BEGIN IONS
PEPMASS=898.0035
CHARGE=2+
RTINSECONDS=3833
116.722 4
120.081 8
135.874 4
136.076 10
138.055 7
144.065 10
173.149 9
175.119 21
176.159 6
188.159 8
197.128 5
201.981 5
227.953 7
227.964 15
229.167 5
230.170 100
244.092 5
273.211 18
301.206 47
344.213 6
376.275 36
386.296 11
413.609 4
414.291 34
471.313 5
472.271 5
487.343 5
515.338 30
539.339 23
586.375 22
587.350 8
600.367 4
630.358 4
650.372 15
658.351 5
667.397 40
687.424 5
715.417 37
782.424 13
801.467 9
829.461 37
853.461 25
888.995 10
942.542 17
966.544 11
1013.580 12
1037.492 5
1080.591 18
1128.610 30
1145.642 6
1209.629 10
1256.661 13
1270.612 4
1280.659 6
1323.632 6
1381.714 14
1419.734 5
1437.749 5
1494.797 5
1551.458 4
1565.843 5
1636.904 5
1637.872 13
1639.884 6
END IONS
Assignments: {"136.076": "imm Y", "230.170": "cleaved tag", "244.092": "internal EN", "273.211": "a1", "301.206": "b1", "376.275": "y1", "386.296": "a2", "414.291": "b2", "487.343": "a3", "515.338": "b3", "539.339": "y2", "586.375": "b4", "650.372": "y3-NH3", "667.397": "y3", "687.424": "a5", "715.417": "b5", "782.424": "y4", "801.467": "a6", "829.461": "b6", "853.461": "y5", "888.995": "p-H2O^2", "942.542": "b7", "966.544": "y6", "1013.580": "b8", "1080.591": "y7", "1128.610": "b9", "1209.629": "y8", "1256.661": "b10", "1280.659": "y9", "1381.714": "y10", "1419.734": "b11", "1494.797": "y11"}
Peptide: (tmt)-ALTAENLADQYK(tmt) 99%
Modifications: a TMT 6/10/11-plex tag on the N-terminus and a TMT 6/10/11-plex tag on K12
Theoretical neutral mass: 1793.9929 Da
Mass error: -0.3 ppm
Intensity explained: 76%
Cleavage: one end was not made by the enzyme
Residues whose order the peaks leave open: none

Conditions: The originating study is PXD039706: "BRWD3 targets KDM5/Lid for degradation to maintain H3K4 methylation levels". This one is from Drosophila melanogaster. Sample conditions: material: embryos; time: 18-24 h after egg laying; extract: anti-HA immunoprecipitation; mixed conditions: BRWD3-HA IP and Oregon-R control IP, 3 replicates each. Proteolysis was carried out with trypsin. Spectra were recorded on Orbitrap Fusion using HCD fragmentation.